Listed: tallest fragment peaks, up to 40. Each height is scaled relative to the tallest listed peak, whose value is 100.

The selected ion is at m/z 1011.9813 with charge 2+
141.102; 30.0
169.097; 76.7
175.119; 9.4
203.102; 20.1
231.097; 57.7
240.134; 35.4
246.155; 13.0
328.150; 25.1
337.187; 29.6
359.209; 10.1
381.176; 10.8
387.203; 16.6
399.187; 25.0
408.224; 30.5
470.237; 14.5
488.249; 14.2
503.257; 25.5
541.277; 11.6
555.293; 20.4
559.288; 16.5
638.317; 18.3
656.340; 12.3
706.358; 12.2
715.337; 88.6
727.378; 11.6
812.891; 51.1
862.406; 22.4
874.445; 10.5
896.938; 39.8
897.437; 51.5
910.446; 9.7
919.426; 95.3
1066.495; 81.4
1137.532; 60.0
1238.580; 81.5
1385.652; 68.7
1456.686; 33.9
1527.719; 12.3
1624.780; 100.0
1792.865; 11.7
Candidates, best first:
  TEPAPAAFTAFGFPDQEAR, confident
Modifications: none
Molecular formula: C92H131N23O29
Theoretical neutral mass: 2021.9483 Da
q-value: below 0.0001
Ion assignments: 175.12 y1 +R | 246.16 y2 +A | 503.26 y4 +QE | 715.34 y6 +PD | 862.41 y7 +F | 919.43 y8 +G | 1066.50 y9 +F | 1137.53 y10 +A | 1238.58 y11 +T | 1385.65 y12 +F | 1456.69 y13 +A | 1527.72 y14 +A | 1624.78 y15 +P | 812.89 y15(2+) | 1792.87 y17 +PA | 896.94 y17(2+) | 231.10 b2 +TE | 328.15 b3 +P | 399.19 b4 +A | 638.32 b7 +PAA | 381.18 b4-H2O | 203.10 a2 | 141.10 internal PA-CO | 169.10 internal PA | 240.13 internal APA | 337.19 internal PAPA | 387.20 internal PAAF | 408.22 internal PAPAA | 488.25 internal PAAFT | 555.29 internal PAPAAF | 559.29 internal PAAFTA | 897.44 y17(2+) M+1

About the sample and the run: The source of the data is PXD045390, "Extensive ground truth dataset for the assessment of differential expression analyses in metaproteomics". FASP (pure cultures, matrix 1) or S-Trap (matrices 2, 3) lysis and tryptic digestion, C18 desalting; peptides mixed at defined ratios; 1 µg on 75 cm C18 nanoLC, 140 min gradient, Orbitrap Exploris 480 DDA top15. Proteolysis was carried out with trypsin. The fragmentation method was HCD, and the measurements were made on Orbitrap Exploris 480.